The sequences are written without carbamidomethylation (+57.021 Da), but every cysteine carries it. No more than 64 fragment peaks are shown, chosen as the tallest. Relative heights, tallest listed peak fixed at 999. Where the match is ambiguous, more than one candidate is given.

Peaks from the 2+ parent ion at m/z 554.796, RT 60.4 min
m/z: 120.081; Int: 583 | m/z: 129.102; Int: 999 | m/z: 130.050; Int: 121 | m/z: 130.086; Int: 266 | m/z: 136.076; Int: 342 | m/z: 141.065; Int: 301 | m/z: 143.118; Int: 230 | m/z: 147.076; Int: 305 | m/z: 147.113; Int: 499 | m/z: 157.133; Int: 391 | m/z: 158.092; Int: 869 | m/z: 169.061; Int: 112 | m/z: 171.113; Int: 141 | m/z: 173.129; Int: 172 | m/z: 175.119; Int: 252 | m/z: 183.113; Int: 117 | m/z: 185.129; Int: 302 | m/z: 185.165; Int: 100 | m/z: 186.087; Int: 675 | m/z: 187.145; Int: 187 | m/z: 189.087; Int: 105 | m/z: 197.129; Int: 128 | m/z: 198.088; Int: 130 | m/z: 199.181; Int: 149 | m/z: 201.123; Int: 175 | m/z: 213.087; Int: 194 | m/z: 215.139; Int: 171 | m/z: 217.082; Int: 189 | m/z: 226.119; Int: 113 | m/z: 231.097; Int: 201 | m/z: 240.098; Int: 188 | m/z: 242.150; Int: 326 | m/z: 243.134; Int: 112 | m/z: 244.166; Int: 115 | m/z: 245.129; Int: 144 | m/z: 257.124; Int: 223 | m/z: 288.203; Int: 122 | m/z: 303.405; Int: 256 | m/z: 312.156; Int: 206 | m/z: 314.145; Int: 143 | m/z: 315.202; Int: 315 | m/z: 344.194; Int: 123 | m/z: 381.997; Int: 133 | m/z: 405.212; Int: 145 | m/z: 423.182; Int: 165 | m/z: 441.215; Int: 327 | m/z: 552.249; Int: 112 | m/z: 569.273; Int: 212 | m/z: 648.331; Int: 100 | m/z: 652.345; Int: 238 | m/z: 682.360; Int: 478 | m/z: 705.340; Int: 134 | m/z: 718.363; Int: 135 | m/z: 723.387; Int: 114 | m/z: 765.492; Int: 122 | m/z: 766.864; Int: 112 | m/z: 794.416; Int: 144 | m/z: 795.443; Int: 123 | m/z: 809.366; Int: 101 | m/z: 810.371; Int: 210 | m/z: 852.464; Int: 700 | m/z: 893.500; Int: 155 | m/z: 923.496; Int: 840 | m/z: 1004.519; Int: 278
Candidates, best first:
1. NAAGIIQYMK	99%
PTMs: none
Chemical formula: C49H81N13O14S
Calculated monoisotopic mass: 1107.5747 Da
Bonds covered: 7 of 9
Residues the ladder does not order: N1-A2, Y8-M9
Fragment assignments:
m/z: 120.081; Int: 583 none | m/z: 129.102; Int: 999 y1-H2O | m/z: 130.050; Int: 121 none | m/z: 130.086; Int: 266 y1-NH3 | m/z: 136.076; Int: 342 imm(Y) | m/z: 141.065; Int: 301 none | m/z: 143.118; Int: 230 none | m/z: 147.076; Int: 305 none | m/z: 147.113; Int: 499 y1 | m/z: 157.133; Int: 391 none | m/z: 158.092; Int: 869 a2 | m/z: 169.061; Int: 112 b2-NH3 | m/z: 171.113; Int: 141 none | m/z: 173.129; Int: 172 none | m/z: 175.119; Int: 252 none | m/z: 183.113; Int: 117 none | m/z: 185.129; Int: 302 none | m/z: 185.165; Int: 100 none | m/z: 186.087; Int: 675 b2 | m/z: 187.145; Int: 187 none | m/z: 189.087; Int: 105 none | m/z: 197.129; Int: 128 none | m/z: 198.088; Int: 130 none | m/z: 199.181; Int: 149 none | m/z: 201.123; Int: 175 none | m/z: 213.087; Int: 194 none | m/z: 215.139; Int: 171 none | m/z: 217.082; Int: 189 none | m/z: 226.119; Int: 113 none | m/z: 231.097; Int: 201 none | m/z: 240.098; Int: 188 b3-NH3 | m/z: 242.150; Int: 326 int. AGI | m/z: 243.134; Int: 112 none | m/z: 244.166; Int: 115 none | m/z: 245.129; Int: 144 none | m/z: 257.124; Int: 223 b3 | m/z: 288.203; Int: 122 none | m/z: 303.405; Int: 256 none | m/z: 312.156; Int: 206 none | m/z: 314.145; Int: 143 b4 | m/z: 315.202; Int: 315 none | m/z: 344.194; Int: 123 none | m/z: 381.997; Int: 133 none | m/z: 405.212; Int: 145 int. IQY | m/z: 423.182; Int: 165 none | m/z: 441.215; Int: 327 y3 | m/z: 552.249; Int: 112 y4-NH3 | m/z: 569.273; Int: 212 y4 | m/z: 648.331; Int: 100 none | m/z: 652.345; Int: 238 none | m/z: 682.360; Int: 478 y5 | m/z: 705.340; Int: 134 none | m/z: 718.363; Int: 135 none | m/z: 723.387; Int: 114 none | m/z: 765.492; Int: 122 none | m/z: 766.864; Int: 112 none | m/z: 794.416; Int: 144 none | m/z: 795.443; Int: 123 y6 | m/z: 809.366; Int: 101 none | m/z: 810.371; Int: 210 none | m/z: 852.464; Int: 700 y7 | m/z: 893.500; Int: 155 none | m/z: 923.496; Int: 840 y8 | m/z: 1004.519; Int: 278 none

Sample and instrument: The digesting enzyme was trypsin. Fragmentation | HCD.